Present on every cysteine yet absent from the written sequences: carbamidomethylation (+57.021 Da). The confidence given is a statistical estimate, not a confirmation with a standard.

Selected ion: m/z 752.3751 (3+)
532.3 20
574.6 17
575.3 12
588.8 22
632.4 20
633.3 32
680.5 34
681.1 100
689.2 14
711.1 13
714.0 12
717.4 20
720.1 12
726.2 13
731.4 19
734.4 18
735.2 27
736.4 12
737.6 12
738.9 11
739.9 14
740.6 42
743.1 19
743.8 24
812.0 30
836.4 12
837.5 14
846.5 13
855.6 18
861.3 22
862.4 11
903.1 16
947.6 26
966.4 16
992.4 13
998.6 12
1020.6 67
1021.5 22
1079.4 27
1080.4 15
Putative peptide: LVLNHCDNPLSMDISIATNK (0.99)
Chemical formula: C95H159N27O32S2
Error: -2.3 ppm
Explained intensity: 35%
Backbone bonds with an ion: 8 of 19
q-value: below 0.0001
Precursor neutral mass: 2254.103 Da
Peaks accounted for: [(532.3, "b9++"), (588.8, "b10++"), (632.4, "b11++"), (633.3, "y6+"), (812.0, "b14++"), (846.5, "b15-H2O++"), (855.6, "b15++"), (861.3, "y8+"), (862.4, "y8+ M+1"), (903.1, "b16-H2O++"), (947.6, "b17++"), (966.4, "b8+"), (992.4, "y9+"), (1079.4, "y10+"), (1080.4, "y10+ M+1")]

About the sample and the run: This sample is of Magallana gigas origin. Sample conditions: material: gill mitochondria; extract: phosphoprotein-enriched mitochondrial proteins. Protease used: trypsin. Low-resolution MS/MS; allow 0.5 m/z on fragment masses.